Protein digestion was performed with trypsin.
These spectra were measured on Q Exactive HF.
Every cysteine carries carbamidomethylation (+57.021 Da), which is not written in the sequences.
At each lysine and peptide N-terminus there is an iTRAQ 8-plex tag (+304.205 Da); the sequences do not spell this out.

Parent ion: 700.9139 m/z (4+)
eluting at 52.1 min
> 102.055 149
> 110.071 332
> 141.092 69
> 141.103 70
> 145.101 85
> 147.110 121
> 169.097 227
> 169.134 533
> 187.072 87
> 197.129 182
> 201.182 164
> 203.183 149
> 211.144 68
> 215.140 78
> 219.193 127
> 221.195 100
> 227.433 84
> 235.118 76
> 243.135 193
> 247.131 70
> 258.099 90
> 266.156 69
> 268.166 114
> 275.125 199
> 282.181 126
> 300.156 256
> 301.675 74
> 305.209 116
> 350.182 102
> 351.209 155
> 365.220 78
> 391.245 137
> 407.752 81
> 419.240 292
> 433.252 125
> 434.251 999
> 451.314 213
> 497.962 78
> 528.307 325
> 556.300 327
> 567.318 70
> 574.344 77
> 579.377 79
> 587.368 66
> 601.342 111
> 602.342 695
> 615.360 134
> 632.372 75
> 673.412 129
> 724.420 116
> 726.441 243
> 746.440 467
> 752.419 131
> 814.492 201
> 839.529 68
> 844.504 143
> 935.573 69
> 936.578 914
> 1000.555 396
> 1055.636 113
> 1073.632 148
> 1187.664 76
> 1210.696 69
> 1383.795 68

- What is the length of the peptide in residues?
  20 residues long.

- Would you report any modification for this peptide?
  No, none to report.

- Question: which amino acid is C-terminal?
  Lysine (K)

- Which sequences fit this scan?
  EPAVLEGLPVPALHHPIFQK - 99%

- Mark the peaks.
  102.055 imm E
110.071 imm H
141.103 int PA-CO
169.097 int PA
169.134 int PV-CO
187.072 int EG
197.129 int PV
211.144 int LP
215.140 int LE-CO
235.118 int HP
243.135 int LE
247.131 int HH-CO
268.166 int PAV
275.125 int HH
282.181 int PAL
300.156 int LEG
305.209 tag ion
419.240 int PALH
434.251 b1
451.314 y1
497.962 y10+++
556.300 int PALHH
574.344 a3
579.377 y2
602.342 b3
615.360 int PVPALH
726.441 y3
746.440 y10++
814.492 b5
839.529 y4
844.504 y12++
936.578 y5
1000.555 b7
1073.632 y6
1210.696 b9

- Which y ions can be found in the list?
  y1, y2, y3, y4, y5, y6, y10 and y12.

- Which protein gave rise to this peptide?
  Methylated-DNA--protein-cysteine methyltransferase (A0A8C2PNZ2), residues 124 to 143 (shared; other genes: 2).